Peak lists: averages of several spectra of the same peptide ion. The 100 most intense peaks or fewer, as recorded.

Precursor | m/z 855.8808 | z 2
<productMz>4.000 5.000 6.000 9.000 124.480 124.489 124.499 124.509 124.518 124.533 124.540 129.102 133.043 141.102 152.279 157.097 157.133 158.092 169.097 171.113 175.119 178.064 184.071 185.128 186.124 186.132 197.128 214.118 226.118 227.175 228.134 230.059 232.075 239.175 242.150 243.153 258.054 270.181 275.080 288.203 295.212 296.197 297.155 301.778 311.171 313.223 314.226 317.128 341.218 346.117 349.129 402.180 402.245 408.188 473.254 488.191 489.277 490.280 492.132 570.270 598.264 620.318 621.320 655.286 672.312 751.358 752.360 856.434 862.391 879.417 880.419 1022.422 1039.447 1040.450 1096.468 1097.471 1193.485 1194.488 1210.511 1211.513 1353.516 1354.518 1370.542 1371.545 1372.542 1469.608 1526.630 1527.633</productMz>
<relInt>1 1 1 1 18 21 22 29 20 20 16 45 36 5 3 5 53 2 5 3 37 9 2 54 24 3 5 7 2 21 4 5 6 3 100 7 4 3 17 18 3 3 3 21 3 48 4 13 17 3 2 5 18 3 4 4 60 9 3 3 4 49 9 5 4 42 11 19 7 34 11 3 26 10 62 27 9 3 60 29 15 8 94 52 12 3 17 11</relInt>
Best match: ALGVC(+57.02)NGC(+57.02)QMMSNLR
ID confidence: 0.99
Other possibilities: none
Modifications: carbamidomethylation on C5 and carbamidomethylation on C8
Calculated mass: 1709.7470 Da
Share of listed intensity explained: 79%
Organism: Escherichia coli
Order not fixed by the main ion series: A1-L2
Matched peaks: 129.102 = int GV-CO, 133.043 = immonium C(cam), 157.097 = int GV, 157.133 = a2, 158.092 = y1-NH3, 171.113 = int LG, 175.119 = y1, 185.128 = b2, 186.132 = b2 iso1, 228.134 = int NL, 242.150 = b3, 243.153 = b3 iso1, 270.181 = int LGV, 275.080 = int C(+57.02)N, 288.203 = y2, 313.223 = a4, 314.226 = a4 iso1, 317.128 = int GVC(+57.02), 341.218 = b4, 346.117 = int GC(+57.02)Q, 402.245 = y3, 489.277 = y4, 490.280 = y4 iso1, 492.132 = int C(+57.02)NGC(+57.02), 598.264 = b6-NH3, 620.318 = y5, 621.320 = y5 iso1, 655.286 = b7-NH3, 672.312 = b7, 751.358 = y6, 752.360 = y6 iso1, 862.391 = y7-NH3, 879.417 = y7, 880.419 = y7 iso1, 1022.422 = y8-NH3, 1039.447 = y8, 1040.450 = y8 iso1, 1096.468 = y9, 1097.471 = y9 iso1, 1193.485 = y10-NH3, 1194.488 = y10-NH3 iso1, 1210.511 = y10, 1211.513 = y10 iso1, 1353.516 = y11-NH3, 1354.518 = y11-NH3 iso1, 1370.542 = y11, 1371.545 = y11 iso1, 1372.542 = y11 iso2, 1469.608 = y12, 1526.630 = y13, 1527.633 = y13 iso1

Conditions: The sample under study is from Escherichia coli. Frag. method: HCD.